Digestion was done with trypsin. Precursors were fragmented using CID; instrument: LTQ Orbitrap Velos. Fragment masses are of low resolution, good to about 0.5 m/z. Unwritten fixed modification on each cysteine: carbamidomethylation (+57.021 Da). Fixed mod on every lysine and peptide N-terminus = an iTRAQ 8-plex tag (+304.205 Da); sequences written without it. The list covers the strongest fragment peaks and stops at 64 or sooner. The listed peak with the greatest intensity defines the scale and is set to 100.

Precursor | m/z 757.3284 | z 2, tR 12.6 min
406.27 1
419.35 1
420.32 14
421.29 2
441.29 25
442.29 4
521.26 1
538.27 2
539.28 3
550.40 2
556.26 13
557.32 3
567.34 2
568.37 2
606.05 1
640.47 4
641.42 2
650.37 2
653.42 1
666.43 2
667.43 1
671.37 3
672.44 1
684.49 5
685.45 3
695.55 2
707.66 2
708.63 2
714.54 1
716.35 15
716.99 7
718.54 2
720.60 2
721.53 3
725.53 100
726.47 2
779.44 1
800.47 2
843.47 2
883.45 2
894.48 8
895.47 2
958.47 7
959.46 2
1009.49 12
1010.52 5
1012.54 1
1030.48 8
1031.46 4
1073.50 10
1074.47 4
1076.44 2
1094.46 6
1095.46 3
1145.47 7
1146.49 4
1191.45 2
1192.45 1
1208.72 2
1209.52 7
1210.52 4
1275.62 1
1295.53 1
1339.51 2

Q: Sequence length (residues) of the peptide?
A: Number of residues: 9.

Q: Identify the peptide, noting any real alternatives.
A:
* DFM(ox)EDDHER, probability 0.99

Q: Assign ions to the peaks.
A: y3 at 441.29, y4 at 556.26, y5 at 671.37, y8 at 1094.46, b1 at 420.32, b2 at 567.34, b4 at 843.47, b5 at 958.47, b6 at 1073.50, b7 at 1210.52, b1 iso1 at 421.29, y3 iso1 at 442.29, y4 iso1 at 557.32, y5 iso1 at 672.44, b5 iso1 at 959.46, b6 iso1 at 1074.47, y8 iso1 at 1095.46